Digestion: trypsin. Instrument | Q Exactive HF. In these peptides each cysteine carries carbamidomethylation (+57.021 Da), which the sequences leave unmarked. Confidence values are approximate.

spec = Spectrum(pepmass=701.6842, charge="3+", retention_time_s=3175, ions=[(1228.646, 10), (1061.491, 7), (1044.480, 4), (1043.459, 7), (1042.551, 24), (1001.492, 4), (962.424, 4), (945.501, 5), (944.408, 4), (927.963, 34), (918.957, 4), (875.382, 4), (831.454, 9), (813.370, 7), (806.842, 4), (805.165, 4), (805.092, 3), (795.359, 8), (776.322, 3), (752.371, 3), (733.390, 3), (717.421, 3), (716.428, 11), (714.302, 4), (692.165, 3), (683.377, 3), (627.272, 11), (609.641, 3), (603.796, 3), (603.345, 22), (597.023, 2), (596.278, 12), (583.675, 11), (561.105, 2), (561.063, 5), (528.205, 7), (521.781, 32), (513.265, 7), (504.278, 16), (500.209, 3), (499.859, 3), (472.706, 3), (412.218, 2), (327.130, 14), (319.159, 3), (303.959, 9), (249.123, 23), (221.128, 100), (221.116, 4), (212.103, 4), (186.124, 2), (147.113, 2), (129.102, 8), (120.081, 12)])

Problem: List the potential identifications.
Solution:
#1 TFSDSTHVSVPNDIVGKGDK, near certain

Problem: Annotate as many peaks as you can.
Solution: 120.081 -> imm F, 129.102 -> y1-H2O, 147.113 -> y1, 186.124 -> int(GK), 212.103 -> int(PN), 221.128 -> a2, 249.123 -> b2, 319.159 -> y3, 327.130 -> int(PND), 472.706 -> b9-H2O²⁺, 504.278 -> y5, 513.265 -> y10-NH3²⁺, 521.781 -> y10²⁺, 603.345 -> y6, 716.428 -> y7, 776.322 -> b7, 831.454 -> y8, 875.382 -> b8, 918.957 -> y18-H2O²⁺, 927.963 -> y18²⁺, 944.408 -> b9-H2O, 945.501 -> y9, 962.424 -> b9, 1001.492 -> y19²⁺, 1042.551 -> y10, 1043.459 -> b10-H2O, 1061.491 -> b10, 1228.646 -> y12

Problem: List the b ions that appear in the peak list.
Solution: b2, b7, b8, b9 and b10.